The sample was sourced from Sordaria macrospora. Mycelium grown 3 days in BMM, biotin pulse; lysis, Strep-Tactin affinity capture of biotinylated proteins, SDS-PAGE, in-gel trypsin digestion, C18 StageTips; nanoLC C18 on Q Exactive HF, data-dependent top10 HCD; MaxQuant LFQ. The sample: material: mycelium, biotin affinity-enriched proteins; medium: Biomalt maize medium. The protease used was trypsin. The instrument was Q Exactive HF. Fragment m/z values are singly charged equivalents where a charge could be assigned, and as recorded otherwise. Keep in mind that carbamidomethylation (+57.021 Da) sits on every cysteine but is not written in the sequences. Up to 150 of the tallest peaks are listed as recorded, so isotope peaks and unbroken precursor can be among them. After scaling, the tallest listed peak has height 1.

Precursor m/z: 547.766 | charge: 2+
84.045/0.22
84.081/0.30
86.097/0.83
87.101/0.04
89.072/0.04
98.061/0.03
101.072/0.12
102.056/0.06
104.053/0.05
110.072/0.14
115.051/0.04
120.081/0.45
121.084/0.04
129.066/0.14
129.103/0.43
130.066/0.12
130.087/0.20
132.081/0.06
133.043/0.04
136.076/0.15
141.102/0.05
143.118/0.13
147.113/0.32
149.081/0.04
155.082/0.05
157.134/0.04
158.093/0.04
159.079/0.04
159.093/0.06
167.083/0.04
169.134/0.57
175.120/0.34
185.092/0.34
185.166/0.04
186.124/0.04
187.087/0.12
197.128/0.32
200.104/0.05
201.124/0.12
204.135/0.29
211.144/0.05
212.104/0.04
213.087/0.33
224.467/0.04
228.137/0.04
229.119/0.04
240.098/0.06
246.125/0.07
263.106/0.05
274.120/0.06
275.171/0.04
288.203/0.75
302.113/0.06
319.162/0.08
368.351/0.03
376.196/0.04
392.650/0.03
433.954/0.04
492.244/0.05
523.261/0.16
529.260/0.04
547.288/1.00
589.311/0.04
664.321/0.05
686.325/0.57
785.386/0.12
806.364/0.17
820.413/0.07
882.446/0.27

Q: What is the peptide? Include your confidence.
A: PDPVYFSNR (confident)

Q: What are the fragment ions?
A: 120.081 (immonium F) | 121.084 (immonium F isotope) | 136.076 (immonium Y) | 158.093 (y1-NH3) | 175.120 (y1) | 185.092 (a2) | 213.087 (b2) | 376.196 (y3) | 523.261 (y4) | 686.325 (y5) | 785.386 (y6) | 806.364 (b7) | 882.446 (y7)

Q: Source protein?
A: TOM70 protein (SMACR_07824, A0A8S8ZQ78), residues 167 to 175.

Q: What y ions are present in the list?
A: y1, y3, y4, y5, y6 and y7.